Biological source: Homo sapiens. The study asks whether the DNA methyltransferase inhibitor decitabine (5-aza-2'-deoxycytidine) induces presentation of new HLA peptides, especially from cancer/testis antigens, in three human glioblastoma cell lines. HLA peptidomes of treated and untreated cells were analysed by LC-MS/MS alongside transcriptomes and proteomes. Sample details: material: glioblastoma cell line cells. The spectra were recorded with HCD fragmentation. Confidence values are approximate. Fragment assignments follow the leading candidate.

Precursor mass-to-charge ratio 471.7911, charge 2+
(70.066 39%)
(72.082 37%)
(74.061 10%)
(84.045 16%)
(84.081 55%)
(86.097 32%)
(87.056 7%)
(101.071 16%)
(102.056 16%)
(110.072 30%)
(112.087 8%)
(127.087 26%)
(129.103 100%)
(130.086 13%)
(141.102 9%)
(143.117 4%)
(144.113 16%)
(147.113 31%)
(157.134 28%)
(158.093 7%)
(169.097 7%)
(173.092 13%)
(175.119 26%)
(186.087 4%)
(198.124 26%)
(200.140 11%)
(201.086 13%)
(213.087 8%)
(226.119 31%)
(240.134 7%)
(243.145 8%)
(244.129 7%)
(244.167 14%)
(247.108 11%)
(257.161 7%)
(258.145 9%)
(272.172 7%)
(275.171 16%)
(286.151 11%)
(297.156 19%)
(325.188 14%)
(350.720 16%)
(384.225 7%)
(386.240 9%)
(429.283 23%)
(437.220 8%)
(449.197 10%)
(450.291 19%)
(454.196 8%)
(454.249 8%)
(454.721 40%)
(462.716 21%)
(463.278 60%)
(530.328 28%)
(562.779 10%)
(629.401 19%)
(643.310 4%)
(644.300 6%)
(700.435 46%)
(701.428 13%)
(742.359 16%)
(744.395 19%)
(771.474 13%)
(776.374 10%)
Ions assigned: y1 (147.113), y4 (429.283), y5 (530.328), y6 (629.401), y7 (700.435), y7++ (350.720), y8 (771.474), y8++ (386.240), b2 (243.145), y1-H2O (129.103), y1-NH3 (130.086), b2-NH3 (226.119), b3-NH3 (297.156), b4-H2O++ (198.124), a1 (144.113), precursor-NH3++ (463.278), TPGK internal (384.225), immonium P (70.066), immonium V (72.082), immonium T (74.061), immonium K-NH3 (84.081)
Suggested sequence: (+43.01)-KAAVTPGKK
How sure: 99%
PTMs: carbamylation on the N-terminus | Molecular formula: C41H75N13O12 | Theoretical neutral mass: 941.5658 Da | Mass error: +1.9 ppm | Matched intensity: 51% | Bond coverage: 6 of 8 | Protein's organism: Homo sapiens | Observed mass: 941.568 Da | Residues whose order the peaks leave open: P6-K8